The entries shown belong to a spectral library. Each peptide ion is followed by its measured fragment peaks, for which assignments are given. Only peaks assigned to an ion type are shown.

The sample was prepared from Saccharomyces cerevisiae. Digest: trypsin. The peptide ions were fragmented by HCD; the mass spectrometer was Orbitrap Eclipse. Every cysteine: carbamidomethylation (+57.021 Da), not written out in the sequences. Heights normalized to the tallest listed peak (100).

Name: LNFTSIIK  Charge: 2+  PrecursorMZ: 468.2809
228.134=30[b2] 260.195=34[y2] 561.363=48[y5] 708.428=100[y6] 805.441=64[y7-NH3]
822.475=57[y7]
How sure: firm, 99%

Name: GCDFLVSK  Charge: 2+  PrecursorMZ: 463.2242
234.145=49[y2] 333.210=28[y3] 376.189=38[internal DFL] 593.367=30[y5] 708.395=100[y6]
How sure: firm, 99%

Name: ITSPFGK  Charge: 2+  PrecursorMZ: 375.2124
187.143=12[a2] 197.128=8[b2-H2O] 204.133=21[y2] 215.138=6[b2] 351.203=8[y3]
448.254=42[y4] 517.276=8[y5-H2O] 535.286=22[y5] 619.310=6[y6-NH3] 636.333=100[y6]
How sure: firm, 98%

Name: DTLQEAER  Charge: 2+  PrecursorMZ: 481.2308
175.118=16[y1] 189.086=24[a2] 199.070=14[b2-H2O] 217.081=25[b2] 242.149=12[internal LQ]
304.161=7[y2] 307.647=10[y5-H2O 2+] 312.154=15[b3-H2O] 373.191=6[y6 2+] 375.197=25[y3]
472.223=8[precursor-H2O 2+] 486.226=6[y4-H2O] 504.240=64[y4] 614.287=10[y5-H2O] 615.273=29[y5-NH3]
632.298=100[y5] 745.381=63[y6]
How sure: firm, 99%